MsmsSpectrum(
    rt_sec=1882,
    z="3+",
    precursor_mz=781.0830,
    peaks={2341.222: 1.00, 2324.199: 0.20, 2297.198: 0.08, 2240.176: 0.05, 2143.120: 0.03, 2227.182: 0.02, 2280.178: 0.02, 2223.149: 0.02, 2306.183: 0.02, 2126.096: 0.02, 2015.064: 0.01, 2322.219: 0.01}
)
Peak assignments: {"y18+": 2015.064, "y19-NH3+": 2126.096, "y19+": 2143.120, "y20-NH3+": 2223.149, "y20+": 2240.176, "prec+": 2341.222}
Candidate: TPQSASIKALRNANLRRDESN (toss-up)

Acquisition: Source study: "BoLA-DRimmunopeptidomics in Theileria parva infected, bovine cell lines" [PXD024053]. Derived from Bos taurus. Data were acquired on peptides that had not been treated with a protease.